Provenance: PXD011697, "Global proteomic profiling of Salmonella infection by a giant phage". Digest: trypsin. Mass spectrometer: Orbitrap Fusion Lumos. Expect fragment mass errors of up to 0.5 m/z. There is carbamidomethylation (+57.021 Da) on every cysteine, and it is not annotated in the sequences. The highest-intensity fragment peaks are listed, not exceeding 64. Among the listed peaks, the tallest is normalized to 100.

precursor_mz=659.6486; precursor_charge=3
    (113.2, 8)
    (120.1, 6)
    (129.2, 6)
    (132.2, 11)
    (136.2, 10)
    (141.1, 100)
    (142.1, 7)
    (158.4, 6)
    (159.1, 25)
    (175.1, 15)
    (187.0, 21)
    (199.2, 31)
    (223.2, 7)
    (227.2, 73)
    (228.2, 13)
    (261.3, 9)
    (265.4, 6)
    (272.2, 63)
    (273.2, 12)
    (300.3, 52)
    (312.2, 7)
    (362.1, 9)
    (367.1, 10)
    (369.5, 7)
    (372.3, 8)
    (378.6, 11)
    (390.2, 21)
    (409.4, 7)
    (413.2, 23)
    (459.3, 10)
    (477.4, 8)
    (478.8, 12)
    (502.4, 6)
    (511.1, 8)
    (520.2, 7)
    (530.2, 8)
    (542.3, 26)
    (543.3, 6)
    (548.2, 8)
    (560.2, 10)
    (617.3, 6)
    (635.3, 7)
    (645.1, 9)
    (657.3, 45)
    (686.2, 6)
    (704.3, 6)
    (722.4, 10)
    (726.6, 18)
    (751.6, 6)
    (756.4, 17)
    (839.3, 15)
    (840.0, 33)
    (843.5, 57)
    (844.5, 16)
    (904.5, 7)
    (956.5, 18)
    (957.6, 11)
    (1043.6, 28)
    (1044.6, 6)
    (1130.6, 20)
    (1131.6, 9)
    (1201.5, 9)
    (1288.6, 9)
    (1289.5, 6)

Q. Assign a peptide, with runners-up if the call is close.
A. IWPEYSASSLSVDETHR
Confidence in the match: very high, 99%

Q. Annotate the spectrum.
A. {"y1": 175.1, "y2": 312.2, "y3": 413.2, "y4": 542.3, "y5": 657.3, "y6": 756.4, "y6++": 378.6, "y7": 843.5, "y8": 956.5, "y8++": 478.8, "y9": 1043.6, "y10": 1130.6, "y11": 1201.5, "y12": 1288.6, "y12++": 645.1, "y13++": 726.6, "y15++": 839.3, "y15+++": 560.2, "b2": 300.3, "b3++": 199.2, "b9-H2O++": 502.4, "a2": 272.2, "Imm-Y": 136.2, "Imm-W": 159.1, "y4 isotope": 543.3, "y7 isotope": 844.5, "y8 isotope": 957.6, "y9 isotope": 1044.6, "y10 isotope": 1131.6, "y12 isotope": 1289.5}

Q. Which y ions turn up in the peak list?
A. y1, y2, y3, y4, y5, y6, y7, y8, y9, y10, y11, y12, y13 and y15.

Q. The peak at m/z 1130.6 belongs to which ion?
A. Ion: y10. m/z: 1130.6. Corresponds to the last 10 residues (SSLSVDETHR), charge 1+.